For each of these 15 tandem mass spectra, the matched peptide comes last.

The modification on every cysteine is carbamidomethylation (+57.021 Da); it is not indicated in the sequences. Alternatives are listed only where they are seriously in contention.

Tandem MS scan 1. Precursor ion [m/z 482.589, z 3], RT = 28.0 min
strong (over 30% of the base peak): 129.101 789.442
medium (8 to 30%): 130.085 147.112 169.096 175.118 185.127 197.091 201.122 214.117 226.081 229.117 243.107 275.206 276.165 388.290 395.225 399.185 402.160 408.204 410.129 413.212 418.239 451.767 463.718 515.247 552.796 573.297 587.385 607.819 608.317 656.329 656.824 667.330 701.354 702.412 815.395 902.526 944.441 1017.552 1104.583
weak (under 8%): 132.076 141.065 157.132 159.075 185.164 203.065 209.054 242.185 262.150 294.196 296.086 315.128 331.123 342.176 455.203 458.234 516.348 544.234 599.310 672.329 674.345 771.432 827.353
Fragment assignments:
147.112 → y1 +K
275.206 → y2 +K
388.290 → y3 +I
516.348 → y4 +Q
587.385 → y5 +A
294.196 → y5 2+
702.412 → y6 +D
789.442 → y7 +S
395.225 → y7 2+
902.526 → y8 +I
451.767 → y8 2+
1017.552 → y9 +D
1104.583 → y10 +S
552.796 → y10 2+
214.117 → b2 +VN
342.176 → b3 +Q
544.234 → b5 +SD
129.101 → y1-H2O
130.085 → y1-NH3
771.432 → y7-H2O
607.819 → y11-H2O 2+
608.317 → y11-NH3 2+
197.091 → b2-NH3
201.122 → int IS
203.065 → int SD
229.117 → int DI
242.185 → int IK
243.107 → int NQ
315.128 → int DAQ
331.123 → int QSD
402.160 → int SDAQ
Proposed peptides:
1) VNQSDISDAQIKK | 99%
Formula: C60H104N18O23
Calculated monoisotopic mass: 1444.7522 Da
Observed mass: 1444.745 Da

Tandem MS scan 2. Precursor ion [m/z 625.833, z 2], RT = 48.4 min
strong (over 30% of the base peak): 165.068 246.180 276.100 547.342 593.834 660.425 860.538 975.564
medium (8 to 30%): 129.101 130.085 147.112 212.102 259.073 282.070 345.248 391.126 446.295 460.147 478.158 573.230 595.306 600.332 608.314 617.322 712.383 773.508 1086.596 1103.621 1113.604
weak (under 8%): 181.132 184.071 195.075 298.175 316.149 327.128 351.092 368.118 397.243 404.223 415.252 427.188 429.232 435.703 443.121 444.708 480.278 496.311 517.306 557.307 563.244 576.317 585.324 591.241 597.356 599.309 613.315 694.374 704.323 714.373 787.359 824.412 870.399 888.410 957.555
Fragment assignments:
147.112 → y1 +K
246.180 → y2 +V
345.248 → y3 +V
446.295 → y4 +T
547.342 → y5 +T
660.425 → y6 +L
773.508 → y7 +I
860.538 → y8 +S
975.564 → y9 +D
1103.621 → y10 +Q
276.100 → b2 +M[Oxidation]Q
391.126 → b3 +D
478.158 → b4 +S
591.241 → b5 +I
704.323 → b6 +L
129.101 → y1-H2O
130.085 → y1-NH3
957.555 → y9-H2O
1086.596 → y10-NH3
212.102 → b2-CH4SO
259.073 → b2-NH3
327.128 → b3-CH4SO
460.147 → b4-H2O
573.230 → b5-H2O
787.359 → b7-H2O
888.410 → b8-H2O
563.244 → a5
593.834 → p-CH4SO 2+
617.322 → p-NH3 2+
316.149 → int DSI
415.252 → int SILT
429.232 → int DSIL
Proposed peptides:
1) M[Oxidation]QDSILTTVVK | 99%
Formula: C53H95N13O19S
Calculated monoisotopic mass: 1249.6588 Da
Observed mass: 1249.651 Da

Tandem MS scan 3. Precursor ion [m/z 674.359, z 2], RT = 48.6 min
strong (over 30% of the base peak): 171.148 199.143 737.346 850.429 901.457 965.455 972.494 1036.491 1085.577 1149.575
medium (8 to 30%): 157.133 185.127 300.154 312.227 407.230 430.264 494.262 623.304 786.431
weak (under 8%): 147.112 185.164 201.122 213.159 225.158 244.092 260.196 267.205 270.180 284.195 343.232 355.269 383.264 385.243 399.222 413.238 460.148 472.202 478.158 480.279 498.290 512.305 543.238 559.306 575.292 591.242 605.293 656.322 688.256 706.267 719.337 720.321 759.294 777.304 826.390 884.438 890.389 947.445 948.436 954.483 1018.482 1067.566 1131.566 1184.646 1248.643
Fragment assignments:
147.112 → y1 +K
260.196 → y2 +L
407.230 → y3 +M[Oxidation]
494.262 → y4 +S
623.304 → y5 +E
737.346 → y6 +N
850.429 → y7 +I
965.455 → y8 +D
1036.491 → y9 +A
1149.575 → y10 +L
575.292 → y10 2+
1248.643 → y11 +V
199.143 → b2 +VV
312.227 → b3 +L
383.264 → b4 +A
498.290 → b5 +D
343.232 → y3-CH4SO
430.264 → y4-CH4SO
559.306 → y5-CH4SO
605.293 → y5-H2O
719.337 → y6-H2O
720.321 → y6-NH3
786.431 → y7-CH4SO
901.457 → y8-CH4SO
947.445 → y8-H2O
948.436 → y8-NH3
972.494 → y9-CH4SO
1018.482 → y9-H2O
1085.577 → y10-CH4SO
1131.566 → y10-H2O
1184.646 → y11-CH4SO
480.279 → b5-H2O
171.148 → a2
355.269 → a4
157.133 → int LA-CO
185.127 → int LA
185.164 → int VL-CO
213.159 → int VL
244.092 → int NE
284.195 → int VLA
300.154 → int LAD
399.222 → int VLAD
413.238 → int LADI
472.202 → int DINE
478.158 → int NESM[Oxidation]
Proposed peptides:
1) VVLADINESM[Oxidation]LK | 99%
Formula: C58H102N14O20S
Calculated monoisotopic mass: 1346.7116 Da
Observed mass: 1346.703 Da

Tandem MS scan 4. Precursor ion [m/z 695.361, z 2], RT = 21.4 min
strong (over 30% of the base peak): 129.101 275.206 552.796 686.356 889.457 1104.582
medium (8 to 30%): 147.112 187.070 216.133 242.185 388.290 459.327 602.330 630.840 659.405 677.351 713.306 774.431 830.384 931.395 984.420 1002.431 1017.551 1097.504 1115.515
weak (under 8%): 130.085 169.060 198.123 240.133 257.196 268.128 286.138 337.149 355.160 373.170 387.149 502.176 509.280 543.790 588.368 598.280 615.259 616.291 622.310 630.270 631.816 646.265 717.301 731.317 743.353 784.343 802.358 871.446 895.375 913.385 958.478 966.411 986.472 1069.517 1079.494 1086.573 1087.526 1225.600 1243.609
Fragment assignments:
147.112 → y1 +K
275.206 → y2 +K
388.290 → y3 +L
459.327 → y4 +A
588.368 → y5 +E
659.405 → y6 +A
774.431 → y7 +D
889.457 → y8 +D
1017.551 → y9 +K
509.280 → y9 2+
1104.582 → y10 +S
552.796 → y10 2+
602.330 → y11 2+ +V
630.840 → y12 2+ +G
187.070 → b2 +EG
286.138 → b3 +V
373.170 → b4 +S
616.291 → b6 +KD
731.317 → b7 +D
802.358 → b8 +A
931.395 → b9 +E
1002.431 → b10 +A
1115.515 → b11 +L
1243.609 → b12 +K
622.310 → b12 2+
129.101 → y1-H2O
130.085 → y1-NH3
257.196 → y2-H2O
871.446 → y8-H2O
1086.573 → y10-H2O
543.790 → y10-H2O 2+
169.060 → b2-H2O
268.128 → b3-H2O
355.160 → b4-H2O
598.280 → b6-H2O
713.306 → b7-H2O
784.343 → b8-H2O
913.385 → b9-H2O
984.420 → b10-H2O
1097.504 → b11-H2O
1225.600 → b12-H2O
1087.526 → a11
686.356 → p-H2O 2+
198.123 → int SK-H2O
216.133 → int SK
242.185 → int LK
387.149 → int DAEA
Proposed peptides:
1) EGVSKDDAEALKK | 99%
Formula: C58H100N16O23
Calculated monoisotopic mass: 1388.7147 Da
Observed mass: 1388.707 Da

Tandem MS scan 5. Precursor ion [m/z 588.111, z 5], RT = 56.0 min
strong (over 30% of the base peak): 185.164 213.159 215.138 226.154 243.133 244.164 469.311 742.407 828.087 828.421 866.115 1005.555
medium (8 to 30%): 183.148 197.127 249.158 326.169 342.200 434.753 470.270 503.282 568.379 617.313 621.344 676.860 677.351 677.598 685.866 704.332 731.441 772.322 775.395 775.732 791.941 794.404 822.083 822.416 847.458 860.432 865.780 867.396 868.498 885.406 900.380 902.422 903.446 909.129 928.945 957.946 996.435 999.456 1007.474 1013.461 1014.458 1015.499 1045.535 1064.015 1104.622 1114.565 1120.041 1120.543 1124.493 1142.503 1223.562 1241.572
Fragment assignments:
244.164 → y2 +PK
469.311 → y4 +PK
568.379 → y5 +V
731.441 → y6 +Y
868.498 → y7 +H
434.753 → y7 2+
1005.555 → y8 +H
503.282 → y8 2+
1104.622 → y9 +V
621.344 → y10 2+ +H
685.866 → y11 2+ +E
742.407 → y12 2+ +L
791.941 → y13 2+ +V
1045.535 → y17 2+
775.395 → y19 3+ +PH
794.404 → y20 3+ +G
828.087 → y21 3+ +T
865.780 → y22 3+ +I
213.159 → b2 +VL
342.200 → b3 +E
847.458 → b8
226.154 → y2-H2O
676.860 → y11-H2O 2+
677.351 → y11-NH3 2+
185.164 → a2
197.127 → int VP
215.138 → int IT
243.133 → int LE
775.732 → y19 3+ iso1
828.421 → y21 3+ iso1
866.115 → y22 3+ iso1
Proposed peptides:
1) VLEITGPHSYEQVLEHVHHYVPKPK | 99%
Formula: C136H206N36O37
Calculated monoisotopic mass: 2935.5345 Da
Observed mass: 2935.519 Da

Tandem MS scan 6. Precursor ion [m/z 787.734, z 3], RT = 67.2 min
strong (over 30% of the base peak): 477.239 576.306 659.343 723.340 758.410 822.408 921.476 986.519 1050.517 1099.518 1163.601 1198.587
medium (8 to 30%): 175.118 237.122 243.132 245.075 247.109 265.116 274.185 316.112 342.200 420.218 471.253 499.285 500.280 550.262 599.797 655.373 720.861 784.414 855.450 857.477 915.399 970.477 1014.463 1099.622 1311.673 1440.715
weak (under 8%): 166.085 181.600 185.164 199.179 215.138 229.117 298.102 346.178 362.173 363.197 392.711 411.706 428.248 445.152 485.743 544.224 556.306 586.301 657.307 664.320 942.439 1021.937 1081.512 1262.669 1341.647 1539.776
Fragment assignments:
175.118 → y1 +R
363.197 → y3 +ST
420.218 → y4 +G
477.239 → y5 +G
576.306 → y6 +V
723.340 → y7 +M[Oxidation]
362.173 → y7 2+
822.408 → y8 +V
411.706 → y8 2+
921.476 → y9 +V
1050.517 → y10 +E
1163.601 → y11 +L
1262.669 → y12 +V
428.248 → b4
499.285 → b5 +A
556.306 → b6 +G
655.373 → b7 +V
784.414 → b8 +E
392.711 → b8 2+
855.450 → b9 +A
970.477 → b10 +D
485.743 → b10 2+
1099.518 → b11 +E
550.262 → b11 2+
1198.587 → b12 +V
599.797 → b12 2+
1311.673 → b13 +L
1440.715 → b14 +E
720.861 → b14 2+
1539.776 → b15 +V
659.343 → y7-CH4SO
758.410 → y8-CH4SO
857.477 → y9-CH4SO
986.519 → y10-CH4SO
1081.512 → b11-H2O
215.138 → int LE-CO
229.117 → int VE
243.132 → int LE
245.075 → int DE
247.109 → int VM[Oxidation]
298.102 → int EAD-H2O
316.112 → int EAD
342.200 → int EVL
346.178 → int VVM[Oxidation]
445.152 → int EADE
Proposed peptides:
1) ALKDAGVEADEVLEVVM[Oxidation]VGGSTR | 99%
Formula: C99H169N27O37S
Calculated monoisotopic mass: 2360.1893 Da
Observed mass: 2360.180 Da

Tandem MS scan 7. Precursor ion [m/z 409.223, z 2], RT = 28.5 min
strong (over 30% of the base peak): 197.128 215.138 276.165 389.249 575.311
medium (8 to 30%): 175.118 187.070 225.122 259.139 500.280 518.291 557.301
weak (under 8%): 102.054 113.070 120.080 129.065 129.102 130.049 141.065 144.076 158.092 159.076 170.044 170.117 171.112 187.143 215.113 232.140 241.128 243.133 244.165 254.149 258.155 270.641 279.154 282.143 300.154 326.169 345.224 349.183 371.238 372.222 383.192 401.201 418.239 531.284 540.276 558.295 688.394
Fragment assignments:
175.118 → y1 +R
276.165 → y2 +T
389.249 → y3 +I
518.291 → y4 +E
575.311 → y5 +G
688.394 → y6 +L
243.133 → b2 +EL
300.154 → b3 +G
158.092 → y1-NH3
258.155 → y2-H2O
259.139 → y2-NH3
371.238 → y3-H2O
372.222 → y3-NH3
500.280 → y4-H2O
557.301 → y5-H2O
279.154 → y5-H2O 2+
225.122 → b2-H2O
282.143 → b3-H2O
102.054 → a1
215.138 → a2
159.076 → int GE-CO
171.112 → int LG
187.070 → int GE
401.201 → int GEIT
Proposed peptides:
1) ELGEITR | 98%
Formula: C34H60N10O13
Calculated monoisotopic mass: 816.4341 Da
Observed mass: 816.431 Da

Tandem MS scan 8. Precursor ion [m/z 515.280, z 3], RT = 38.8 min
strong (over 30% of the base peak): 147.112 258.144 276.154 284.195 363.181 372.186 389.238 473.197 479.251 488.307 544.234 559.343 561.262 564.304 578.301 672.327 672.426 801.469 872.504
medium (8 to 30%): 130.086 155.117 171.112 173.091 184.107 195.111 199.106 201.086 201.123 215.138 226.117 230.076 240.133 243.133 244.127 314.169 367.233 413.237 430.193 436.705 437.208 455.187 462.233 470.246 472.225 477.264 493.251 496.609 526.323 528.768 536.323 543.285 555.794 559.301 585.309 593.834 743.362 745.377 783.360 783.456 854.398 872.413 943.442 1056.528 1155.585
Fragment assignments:
147.112 → y1 +K
276.154 → y2 +E
389.238 → y3 +L
488.307 → y4 +V
559.343 → y5 +A
672.426 → y6 +L
801.469 → y7 +E
872.504 → y8 +A
536.323 → y10 2+ +AK
593.834 → y11 2+ +D
477.264 → y13 3+ +DK
230.076 → b3 +GGD
473.197 → b5 +KD
544.234 → b6 +A
672.327 → b7 +K
743.362 → b8 +A
372.186 → b8 2+
872.413 → b9 +E
436.705 → b9 2+
493.251 → b10 2+ +L
1056.528 → b11 +A
528.768 → b11 2+
1155.585 → b12 +V
578.301 → b12 2+
130.086 → y1-NH3
258.144 → y2-H2O
783.456 → y7-H2O
455.187 → b5-H2O
363.181 → b8-H2O 2+
854.398 → b9-H2O
171.112 → int AV
173.091 → int AE-CO
201.086 → int AE
215.138 → int EL-CO
243.133 → int EL
244.127 → int DK
284.195 → int LAV
314.169 → int AEL
413.237 → int ELAV
430.193 → int DKDA
437.208 → b9 2+ iso1
Proposed peptides:
1) GGDKDAKAELAVLEK | 99%
Formula: C66H114N18O24
Calculated monoisotopic mass: 1542.8253 Da
Observed mass: 1542.818 Da

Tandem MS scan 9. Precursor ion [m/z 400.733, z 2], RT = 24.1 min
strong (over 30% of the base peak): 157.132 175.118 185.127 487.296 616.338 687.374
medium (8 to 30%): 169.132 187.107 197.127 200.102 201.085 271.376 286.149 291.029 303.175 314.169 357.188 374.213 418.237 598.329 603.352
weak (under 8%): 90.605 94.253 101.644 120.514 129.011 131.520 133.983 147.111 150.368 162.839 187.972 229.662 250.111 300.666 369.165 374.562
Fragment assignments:
175.118 → y1 +R
303.175 → y2 +Q
374.213 → y3 +A
487.296 → y4 +L
616.338 → y5 +E
687.374 → y6 +A
185.127 → b2 +LA
314.169 → b3 +E
286.149 → y2-NH3
357.188 → y3-NH3
598.329 → y5-H2O
157.132 → a2
200.102 → int AQ
201.085 → int AE
Proposed peptides:
1) LAELAQR | 99%
Formula: C34H61N11O11
Calculated monoisotopic mass: 799.4552 Da
Observed mass: 799.451 Da

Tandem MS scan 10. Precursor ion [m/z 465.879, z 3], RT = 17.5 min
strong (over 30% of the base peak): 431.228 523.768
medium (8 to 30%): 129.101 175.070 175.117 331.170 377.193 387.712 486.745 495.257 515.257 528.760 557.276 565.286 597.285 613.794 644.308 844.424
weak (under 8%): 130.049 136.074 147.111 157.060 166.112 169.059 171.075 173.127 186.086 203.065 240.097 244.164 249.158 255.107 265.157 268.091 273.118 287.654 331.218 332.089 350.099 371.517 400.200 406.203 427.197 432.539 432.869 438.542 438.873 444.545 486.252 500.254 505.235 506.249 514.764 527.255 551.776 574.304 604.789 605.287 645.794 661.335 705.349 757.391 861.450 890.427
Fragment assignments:
175.117 → y1 +R
331.218 → y2 +R
166.112 → y2 2+
574.304 → y5 +GGE
287.654 → y5 2+
661.335 → y6 +S
331.170 → y6 2+
387.712 → y7 2+ +L
861.450 → y8 +S
431.228 → y8 2+
495.257 → y9 2+ +Q
523.768 → y10 2+ +G
597.285 → y11 2+ +M[Oxidation]
203.065 → b2 +DS
350.099 → b3 +M[Oxidation]
500.254 → y4-NH3
557.276 → y5-NH3
644.308 → y6-NH3
757.391 → y7-NH3
844.424 → y8-NH3
486.252 → y9-H2O 2+
486.745 → y9-NH3 2+
514.764 → y10-H2O 2+
515.257 → y10-NH3 2+
565.286 → y11-CH4SO 2+
332.089 → b3-H2O
175.070 → a2
444.545 → p-CH4SO 3+
186.086 → int GQ
255.107 → int GQS-H2O
273.118 → int GQS
Proposed peptides:
1) DSM[Oxidation]GQSLSGGERR | 99%
Formula: C52H90N20O23S
Calculated monoisotopic mass: 1394.6208 Da
Observed mass: 1394.615 Da

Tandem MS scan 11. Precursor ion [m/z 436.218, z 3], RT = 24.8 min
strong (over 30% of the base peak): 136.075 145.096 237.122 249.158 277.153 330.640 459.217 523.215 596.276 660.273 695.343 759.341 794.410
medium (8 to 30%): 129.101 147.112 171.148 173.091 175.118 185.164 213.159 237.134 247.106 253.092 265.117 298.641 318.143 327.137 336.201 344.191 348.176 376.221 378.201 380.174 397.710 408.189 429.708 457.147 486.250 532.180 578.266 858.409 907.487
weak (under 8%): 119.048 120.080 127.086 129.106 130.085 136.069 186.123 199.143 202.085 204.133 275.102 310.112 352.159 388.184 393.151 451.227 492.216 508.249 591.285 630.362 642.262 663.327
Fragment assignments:
147.112 → y1 +K
204.133 → y2 +G
408.189 → y4 +GM[Oxidation]
523.215 → y5 +D
660.273 → y6 +H
330.640 → y6 2+
759.341 → y7 +V
380.174 → y7 2+
858.409 → y8 +V
429.708 → y8 2+
486.250 → y9 2+ +I
173.091 → b2 +AT
129.101 → y1-H2O
130.085 → y1-NH3
186.123 → y2-H2O
344.191 → y4-CH4SO
459.217 → y5-CH4SO
596.276 → y6-CH4SO
642.262 → y6-H2O
298.641 → y6-CH4SO 2+
695.343 → y7-CH4SO
348.176 → y7-CH4SO 2+
794.410 → y8-CH4SO
397.710 → y8-CH4SO 2+
318.143 → b3-H2O
145.096 → a2
310.112 → int HDG
336.201 → int VVH
352.159 → int VHD
376.221 → int YIV
378.201 → int TYI
451.227 → int VVHD
457.147 → int HDGM[Oxidation]
136.075 → immonium Y
Proposed peptides:
1) ATYIVVHDGM[Oxidation]GK | 99%
Formula: C57H91N15O18S
Calculated monoisotopic mass: 1305.6387 Da
Observed mass: 1305.632 Da

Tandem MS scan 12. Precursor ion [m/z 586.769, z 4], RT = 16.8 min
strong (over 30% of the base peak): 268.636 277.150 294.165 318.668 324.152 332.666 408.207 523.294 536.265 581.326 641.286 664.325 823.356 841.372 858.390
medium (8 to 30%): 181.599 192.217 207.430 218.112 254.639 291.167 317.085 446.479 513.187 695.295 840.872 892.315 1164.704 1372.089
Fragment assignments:
218.112 → y2 +QA
858.390 → y8
840.872 → y15 2+
294.165 → b2 +RH
408.207 → b3 +N
536.265 → b4 +Q
268.636 → b4 2+
664.325 → b5 +Q
332.666 → b5 2+
324.152 → b5-NH3 2+
513.187 → int PGNED
641.286 → int PGNEDK
695.295 → int PTETEH
841.372 → y15 2+ iso1
Proposed peptides:
1) RHNQQPTETEHQPGNEDKQA | 90%
Formula: C94H146N34O37
Calculated monoisotopic mass: 2343.0588 Da
Observed mass: 2343.047 Da

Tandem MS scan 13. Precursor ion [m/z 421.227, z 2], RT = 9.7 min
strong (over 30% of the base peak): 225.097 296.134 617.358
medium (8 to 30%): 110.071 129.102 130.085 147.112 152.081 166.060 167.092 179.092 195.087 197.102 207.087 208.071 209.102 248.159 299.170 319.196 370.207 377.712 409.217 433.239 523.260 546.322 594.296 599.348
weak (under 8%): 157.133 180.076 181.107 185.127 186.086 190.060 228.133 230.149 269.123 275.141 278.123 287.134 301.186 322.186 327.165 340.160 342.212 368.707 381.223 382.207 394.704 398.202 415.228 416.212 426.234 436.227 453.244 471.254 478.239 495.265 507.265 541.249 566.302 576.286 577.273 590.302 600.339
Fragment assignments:
147.112 → y1 +K
248.159 → y2 +T
319.196 → y3 +A
433.239 → y4 +N
546.322 → y5 +L
617.358 → y6 +A
377.712 → y7 2+ +H
225.097 → b2 +SH
296.134 → b3 +A
409.217 → b4 +L
523.260 → b5 +N
594.296 → b6 +A
129.102 → y1-H2O
130.085 → y1-NH3
230.149 → y2-H2O
301.186 → y3-H2O
415.228 → y4-H2O
416.212 → y4-NH3
599.348 → y6-H2O
600.339 → y6-NH3
368.707 → y7-H2O 2+
207.087 → b2-H2O
278.123 → b3-H2O
576.286 → b6-H2O
577.273 → b6-NH3
197.102 → a2
381.223 → a4
495.265 → a5
566.302 → a6
157.133 → int AL-CO
181.107 → int HA-CO
185.127 → int AL
186.086 → int NA
209.102 → int HA
228.133 → int LN
269.123 → int NAT-H2O
287.134 → int NAT
299.170 → int ALN
322.186 → int HAL
370.207 → int ALNA
436.227 → int HALN
110.071 → immonium H
Proposed peptides:
1) SHALNATK | 99%
Formula: C35H60N12O12
Calculated monoisotopic mass: 840.4454 Da
Observed mass: 840.439 Da

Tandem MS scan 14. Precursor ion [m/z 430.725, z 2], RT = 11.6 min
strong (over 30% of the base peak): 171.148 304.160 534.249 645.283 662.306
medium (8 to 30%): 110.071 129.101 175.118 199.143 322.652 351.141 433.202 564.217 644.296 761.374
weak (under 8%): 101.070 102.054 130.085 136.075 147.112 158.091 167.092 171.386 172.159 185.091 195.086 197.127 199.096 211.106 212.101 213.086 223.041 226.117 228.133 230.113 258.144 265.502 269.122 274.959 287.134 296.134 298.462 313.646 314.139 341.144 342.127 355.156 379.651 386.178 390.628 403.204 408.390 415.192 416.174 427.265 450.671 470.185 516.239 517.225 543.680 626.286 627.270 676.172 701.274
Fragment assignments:
175.118 → y1 +R
304.160 → y2 +E
433.202 → y3 +E
534.249 → y4 +T
662.306 → y5 +Q
761.374 → y6 +V
199.143 → b2 +VV
158.091 → y1-NH3
287.134 → y2-NH3
415.192 → y3-H2O
416.174 → y3-NH3
516.239 → y4-H2O
517.225 → y4-NH3
644.296 → y5-H2O
645.283 → y5-NH3
322.652 → y5-H2O 2+
171.148 → a2
212.101 → int QT-H2O
228.133 → int VQ
230.113 → int QT
101.070 → immonium Q
102.054 → immonium E
Proposed peptides:
1) VVQTEER | 99%
Formula: C35H61N11O14
Calculated monoisotopic mass: 859.4399 Da
Observed mass: 859.435 Da

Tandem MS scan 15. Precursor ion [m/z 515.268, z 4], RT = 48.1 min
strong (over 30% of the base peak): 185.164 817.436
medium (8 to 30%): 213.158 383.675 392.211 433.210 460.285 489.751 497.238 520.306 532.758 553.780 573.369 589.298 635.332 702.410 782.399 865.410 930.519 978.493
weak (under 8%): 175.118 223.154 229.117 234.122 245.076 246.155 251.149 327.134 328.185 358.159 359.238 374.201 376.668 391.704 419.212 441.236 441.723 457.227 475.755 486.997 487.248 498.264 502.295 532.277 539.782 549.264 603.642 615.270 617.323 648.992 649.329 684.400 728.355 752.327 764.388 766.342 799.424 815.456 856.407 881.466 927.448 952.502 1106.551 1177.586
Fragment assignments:
392.211 → y4
520.306 → y5 +K
635.332 → y6 +D
782.399 → y7 +F
391.704 → y7 2+
881.466 → y8 +V
441.236 → y8 2+
952.502 → y9 +A
648.992 → y17 3+
486.997 → y17 4+
251.149 → b2 +LH
766.342 → b6
383.675 → b6 2+
865.410 → b7 +V
433.210 → b7 2+
978.493 → b8 +L
489.751 → b8 2+
1106.551 → b9 +Q
553.780 → b9 2+
1177.586 → b10 +A
589.298 → b10 2+
374.201 → y4-H2O
502.295 → y5-H2O
617.323 → y6-H2O
764.388 → y7-H2O
223.154 → a2
328.185 → int DVL
487.248 → y17 4+ iso1
649.329 → y17 3+ iso1
Proposed peptides:
1) LHERDDVLQAVFDKGTSK | 99%
Formula: C89H144N26O30
Calculated monoisotopic mass: 2057.0542 Da
Observed mass: 2057.043 Da

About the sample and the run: Proteins were subjected to digestion with trypsin. MS2 spectra: HCD, acquired on Orbitrap Fusion Lumos.